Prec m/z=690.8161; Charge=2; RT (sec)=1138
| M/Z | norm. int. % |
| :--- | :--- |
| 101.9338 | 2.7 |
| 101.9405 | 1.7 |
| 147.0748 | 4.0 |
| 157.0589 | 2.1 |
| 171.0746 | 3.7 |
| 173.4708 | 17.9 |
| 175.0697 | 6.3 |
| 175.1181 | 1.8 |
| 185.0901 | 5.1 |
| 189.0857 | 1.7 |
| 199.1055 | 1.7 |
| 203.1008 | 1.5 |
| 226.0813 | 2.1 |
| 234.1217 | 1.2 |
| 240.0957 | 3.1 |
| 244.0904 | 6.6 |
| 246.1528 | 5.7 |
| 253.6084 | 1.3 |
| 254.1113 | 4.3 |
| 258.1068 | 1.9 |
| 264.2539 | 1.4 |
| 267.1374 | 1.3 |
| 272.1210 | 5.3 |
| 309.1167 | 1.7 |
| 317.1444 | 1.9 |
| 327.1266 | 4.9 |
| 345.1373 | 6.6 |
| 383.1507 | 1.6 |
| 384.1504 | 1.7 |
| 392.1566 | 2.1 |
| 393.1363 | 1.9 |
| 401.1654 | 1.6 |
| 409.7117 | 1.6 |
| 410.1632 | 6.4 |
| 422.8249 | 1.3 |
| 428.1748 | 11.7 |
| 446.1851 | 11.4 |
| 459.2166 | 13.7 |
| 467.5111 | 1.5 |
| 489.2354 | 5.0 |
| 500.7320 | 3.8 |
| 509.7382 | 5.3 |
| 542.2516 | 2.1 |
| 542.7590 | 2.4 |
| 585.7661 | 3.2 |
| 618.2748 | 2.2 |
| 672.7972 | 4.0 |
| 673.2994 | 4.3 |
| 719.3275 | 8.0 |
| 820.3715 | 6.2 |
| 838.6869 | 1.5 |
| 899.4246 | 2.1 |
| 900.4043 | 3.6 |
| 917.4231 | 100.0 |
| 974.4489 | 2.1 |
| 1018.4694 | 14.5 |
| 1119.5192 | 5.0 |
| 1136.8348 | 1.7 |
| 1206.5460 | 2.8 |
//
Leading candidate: SSSTTPTTENEAR - very high
Chemical formula: C53H89N17O26
Intensity explained: 69%
Bonds covered: 10 of 12
Protein match: Myosin light chain kinase, smooth muscle (ROHU_036044, A0A498NP17)
Protein positions: 273-285
Interpreted peaks:
ion	m/z
a2	147.0748
b2-18	157.0589
int ST-18	171.0746
b2	175.0697
y1	175.1181
int TT-18	185.0901
int ST	189.0857
int TP	199.1055
int TT	203.1008
b3-18	244.0904
y2	246.1528
b4-18	345.1373
b5-18	446.1851
y8^2+	459.2166
y4	489.2354
y9-18^2+	500.7320
y9^2+	509.7382
y5	618.2748
y6	719.3275
y7	820.3715
y8-18	899.4246
y8-17	900.4043
y8	917.4231
y9	1018.4694
y10	1119.5192
y11	1206.5460

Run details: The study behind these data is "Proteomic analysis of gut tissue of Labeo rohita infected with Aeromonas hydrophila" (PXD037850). The sample originates from Labeo rohita. Conditions of this sample: material: intestine tissue; treatment: vehicle (PBS injection); time: 48 hours post infection. The sample was digested using trypsin. Acquisition details: instrument Orbitrap Fusion, fragmentation HCD.